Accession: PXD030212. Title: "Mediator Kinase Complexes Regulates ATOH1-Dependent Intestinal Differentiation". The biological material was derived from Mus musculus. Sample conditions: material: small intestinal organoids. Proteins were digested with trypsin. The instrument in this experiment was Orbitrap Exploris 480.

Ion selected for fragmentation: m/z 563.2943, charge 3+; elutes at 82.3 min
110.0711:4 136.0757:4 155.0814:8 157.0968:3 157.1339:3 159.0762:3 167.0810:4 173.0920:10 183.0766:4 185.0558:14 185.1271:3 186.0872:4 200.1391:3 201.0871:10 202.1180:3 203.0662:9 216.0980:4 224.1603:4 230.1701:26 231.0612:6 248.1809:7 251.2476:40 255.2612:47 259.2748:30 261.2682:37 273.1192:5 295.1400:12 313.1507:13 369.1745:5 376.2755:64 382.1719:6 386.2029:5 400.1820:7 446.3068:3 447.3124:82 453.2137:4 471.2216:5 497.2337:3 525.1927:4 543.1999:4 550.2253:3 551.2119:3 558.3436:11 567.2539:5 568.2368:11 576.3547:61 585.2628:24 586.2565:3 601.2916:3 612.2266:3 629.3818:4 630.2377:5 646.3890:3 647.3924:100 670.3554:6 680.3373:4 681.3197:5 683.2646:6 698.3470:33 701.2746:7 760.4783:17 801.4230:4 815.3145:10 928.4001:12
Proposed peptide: DDPSQSANLLAEAK[TMT6plex]
Probability: 99%
Elemental formula: C68[13C]4H119N18[15N]O27
Error: -1.0 ppm
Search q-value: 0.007
Protein: Immunoglobulin G-binding protein A (spa, P38507)
Species: Staphylococcus aureus
Annotated peaks:
157.1339,int LA-CO
159.0762,int SA
173.0920,int AE-CO
183.0766,int AE-H2O
185.1271,int LA
186.0872,int AN
201.0871,int AE
203.0662,a2
216.0980,int SQ
224.1603,y2++
230.1701,whole tag
231.0612,b2
273.1192,int SAN
295.1400,int PSQ-H2O
313.1507,int PSQ
376.2755,y1
386.2029,int SANL
400.1820,int PSQS
447.3124,y2
471.2216,int PSQSA
525.1927,b5-H2O
543.1999,b5
558.3436,y3-H2O
576.3547,y3
585.2628,int PSQSAN
612.2266,b6-H2O
629.3818,y4-H2O
630.2377,b6
647.3924,y4
683.2646,b7-H2O
701.2746,b7
760.4783,y5
815.3145,b8
928.4001,b9